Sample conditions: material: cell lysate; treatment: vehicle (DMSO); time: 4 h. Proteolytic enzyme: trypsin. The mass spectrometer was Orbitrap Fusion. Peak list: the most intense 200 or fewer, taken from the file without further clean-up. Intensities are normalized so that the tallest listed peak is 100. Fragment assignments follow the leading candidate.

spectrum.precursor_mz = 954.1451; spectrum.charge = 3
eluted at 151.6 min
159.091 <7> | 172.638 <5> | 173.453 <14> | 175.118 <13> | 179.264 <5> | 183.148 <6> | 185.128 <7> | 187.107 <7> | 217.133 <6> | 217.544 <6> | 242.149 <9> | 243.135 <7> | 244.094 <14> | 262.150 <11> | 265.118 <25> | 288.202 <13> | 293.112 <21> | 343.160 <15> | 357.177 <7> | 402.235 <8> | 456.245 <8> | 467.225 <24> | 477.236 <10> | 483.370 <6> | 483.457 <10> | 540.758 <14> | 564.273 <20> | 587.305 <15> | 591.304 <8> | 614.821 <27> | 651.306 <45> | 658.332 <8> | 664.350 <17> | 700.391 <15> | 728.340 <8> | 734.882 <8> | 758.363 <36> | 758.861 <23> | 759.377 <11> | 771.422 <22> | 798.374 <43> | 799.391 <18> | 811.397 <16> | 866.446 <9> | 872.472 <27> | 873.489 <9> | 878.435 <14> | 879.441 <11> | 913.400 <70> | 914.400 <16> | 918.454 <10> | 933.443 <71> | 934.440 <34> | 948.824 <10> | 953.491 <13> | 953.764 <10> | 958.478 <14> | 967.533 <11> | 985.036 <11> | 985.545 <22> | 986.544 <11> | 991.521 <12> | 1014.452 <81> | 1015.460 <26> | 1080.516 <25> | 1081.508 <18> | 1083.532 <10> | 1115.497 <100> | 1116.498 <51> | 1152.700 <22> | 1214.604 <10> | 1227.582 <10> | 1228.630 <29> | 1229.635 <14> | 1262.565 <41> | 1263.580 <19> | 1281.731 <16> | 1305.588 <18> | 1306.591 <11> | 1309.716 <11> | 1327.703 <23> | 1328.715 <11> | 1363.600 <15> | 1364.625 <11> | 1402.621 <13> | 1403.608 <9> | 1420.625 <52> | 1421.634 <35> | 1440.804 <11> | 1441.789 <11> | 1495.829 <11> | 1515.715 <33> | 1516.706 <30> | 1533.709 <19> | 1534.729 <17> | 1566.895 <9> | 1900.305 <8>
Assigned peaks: y1 +R = 175.118, y2 +S = 262.150, y5 +SGA = 477.236, y6 +S = 564.273, y7 +S = 651.306, y8 +F = 798.374, y9 +D = 913.400, y10 +T = 1014.452, y11 +T = 1115.497, y12 +F = 1262.565, y13 +T = 1363.600, y14 +G = 1420.625, y15 +L = 1533.709, b5 = 587.305, b6 +L = 700.391, b7 +A = 771.422, b8 +T = 872.472, b9 +I = 985.545, b11 +QD = 1228.630, b11^2+ = 614.821, b12 +V = 1327.703, b12^2+ = 664.350, b13 +L = 1440.804, y14-H2O = 1402.621, y15-H2O = 1515.715, y15-H2O^2+ = 758.363, b9-H2O = 967.533, b12-H2O = 1309.716, b23-NH3^2+ = 1227.582, internal LA = 185.128, internal IQ = 242.149, internal QD = 244.094, internal QDV = 343.160, internal IQD = 357.177, internal IQDV = 456.245, y15-H2O^2+ isotope = 758.861, y9 isotope = 914.400, b9 isotope = 986.544, y10 isotope = 1015.460, y11 isotope = 1116.498, b11 isotope = 1229.635, b12 isotope = 1328.715, y14 isotope = 1421.634, y15-H2O isotope = 1516.706
Top hit: IKTEDLATIQDVLGTFTTDFSSSGASR (confidence 99%)
Elemental formula: C123H198N32O46
Mass error: -0.1 ppm
Cleavages seen: 19 of 26
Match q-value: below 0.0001
Measured neutral mass: 2859.413 Da